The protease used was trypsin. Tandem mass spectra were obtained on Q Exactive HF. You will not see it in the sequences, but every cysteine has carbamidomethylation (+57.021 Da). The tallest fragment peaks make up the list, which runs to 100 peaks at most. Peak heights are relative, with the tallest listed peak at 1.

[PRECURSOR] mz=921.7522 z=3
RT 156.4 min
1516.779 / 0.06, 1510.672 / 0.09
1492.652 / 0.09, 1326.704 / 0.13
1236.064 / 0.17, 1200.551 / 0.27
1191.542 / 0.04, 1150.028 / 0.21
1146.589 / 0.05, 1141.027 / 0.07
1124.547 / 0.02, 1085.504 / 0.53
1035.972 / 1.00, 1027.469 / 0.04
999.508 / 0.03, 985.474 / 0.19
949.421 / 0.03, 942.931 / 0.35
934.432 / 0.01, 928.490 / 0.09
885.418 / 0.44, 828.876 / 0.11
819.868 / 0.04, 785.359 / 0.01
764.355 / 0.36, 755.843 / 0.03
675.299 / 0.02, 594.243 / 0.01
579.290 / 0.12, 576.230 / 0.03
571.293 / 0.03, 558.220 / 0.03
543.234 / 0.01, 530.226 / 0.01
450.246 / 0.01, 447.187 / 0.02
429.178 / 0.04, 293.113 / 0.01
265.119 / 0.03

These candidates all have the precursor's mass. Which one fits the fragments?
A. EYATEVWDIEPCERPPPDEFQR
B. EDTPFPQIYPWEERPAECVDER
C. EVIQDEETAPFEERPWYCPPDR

A, namely EYATEVWDIEPCERPPPDEFQR.

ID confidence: firm
Peak assignments:
m/z 265.119: a2
m/z 293.113: b2
m/z 447.187: b4-H2O
m/z 450.246: y3
m/z 530.226: int EVWD
m/z 543.234: int PCER
m/z 571.293: y9^2
m/z 576.230: b5-H2O
m/z 579.290: y4
m/z 594.243: b5
m/z 675.299: b6-H2O
m/z 755.843: y12-NH3^2
m/z 764.355: y12^2
m/z 819.868: y13-H2O^2
m/z 828.876: y13^2
m/z 885.418: y14^2
m/z 942.931: y15^2
m/z 985.474: y8
m/z 1035.972: y16^2
m/z 1085.504: y17^2
m/z 1124.547: y9-NH3
m/z 1141.027: y18-H2O^2
m/z 1150.028: y18^2
m/z 1191.542: y19-H2O^2
m/z 1200.551: y19^2
m/z 1236.064: y20^2
m/z 1510.672: y12-NH3